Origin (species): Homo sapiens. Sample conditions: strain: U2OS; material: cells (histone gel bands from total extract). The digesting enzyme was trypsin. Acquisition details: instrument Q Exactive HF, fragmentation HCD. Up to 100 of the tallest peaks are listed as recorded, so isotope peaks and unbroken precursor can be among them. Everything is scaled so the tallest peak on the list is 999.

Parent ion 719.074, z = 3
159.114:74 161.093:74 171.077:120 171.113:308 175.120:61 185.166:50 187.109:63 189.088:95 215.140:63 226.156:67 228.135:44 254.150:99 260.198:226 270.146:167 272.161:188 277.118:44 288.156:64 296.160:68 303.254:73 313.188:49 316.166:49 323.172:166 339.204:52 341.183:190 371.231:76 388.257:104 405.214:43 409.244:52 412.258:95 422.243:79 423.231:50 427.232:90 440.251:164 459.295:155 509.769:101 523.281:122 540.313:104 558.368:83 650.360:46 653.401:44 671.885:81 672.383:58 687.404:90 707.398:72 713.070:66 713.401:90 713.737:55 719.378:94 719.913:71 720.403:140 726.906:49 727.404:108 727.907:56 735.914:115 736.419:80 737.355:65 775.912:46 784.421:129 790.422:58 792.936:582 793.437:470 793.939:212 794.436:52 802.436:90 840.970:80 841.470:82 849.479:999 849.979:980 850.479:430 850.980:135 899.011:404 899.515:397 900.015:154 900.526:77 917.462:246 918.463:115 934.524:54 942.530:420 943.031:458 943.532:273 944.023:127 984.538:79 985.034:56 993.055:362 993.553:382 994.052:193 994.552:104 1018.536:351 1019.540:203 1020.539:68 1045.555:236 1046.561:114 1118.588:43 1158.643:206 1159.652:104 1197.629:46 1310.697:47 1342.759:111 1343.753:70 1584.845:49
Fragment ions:
int(SV-CO) 159.11
int(TS-CO) 161.09
int(TS-H2O) 171.08
b2 171.11
int(SV) 187.11
int(TS) 189.09
int(LT) 215.14
int(IN) 228.14
b3-H2O 254.15
y2 260.20
int(TSV-H2O) 270.15
b3 272.16
int(TSV) 288.16
int(QK[Propionyl]) 313.19
b4-H2O 341.18
y3-NH3 371.23
y3 388.26
int(VAQL) 412.26
int(NQK[Propionyl]) 427.23
b5-H2O 440.25
y4 459.30
y9^2 523.28
int(INQK[Propionyl]) 540.31
y5 558.37
y11^2 671.89
y11^2 13C 672.38
y6 687.40
p-H2O^3 713.07
p-H2O^3 13C 713.40
p-H2O^3 13C2 713.74
y12-H2O^2 726.91
y12-NH3^2 727.40
y12-NH3^2 13C 727.91
y12^2 735.91
y12^2 13C 736.42
y7-H2O 784.42
b14-H2O^2 790.42
y13^2 792.94
y13^2 13C 793.44
y13^2 13C2 793.94
y13^2 13C3 794.44
y7 802.44
y14-NH3^2 840.97
y14-NH3^2 13C 841.47
y14^2 849.48
y14^2 13C 849.98
y14^2 13C2 850.48
y14^2 13C3 850.98
y15^2 899.01
y15^2 13C 899.52
y15^2 13C2 900.02
y8 917.46
y8 13C 918.46
y16^2 942.53
y16^2 13C 943.03
y16^2 13C2 943.53
y17-NH3^2 984.54
y17-NH3^2 13C 985.03
y17^2 993.06
y17^2 13C 993.55
y17^2 13C2 994.05
y17^2 13C3 994.55
y9 1045.56
y9 13C 1046.56
y10 1158.64
y10 13C 1159.65
y11 1342.76
y11 13C 1343.75
Suggested sequence: GLTSVINQK[Propionyl]LKDDEVAQLK
Probability: 90%
Close rivals: none in contention
Monoisotopic mass: 2154.1896 Da
Matched intensity: 83%
Cleavages seen: 16 of 18
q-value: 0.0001
Protein match: L-lactate dehydrogenase B chain (LDHB, P07195)
Protein's organism: Homo sapiens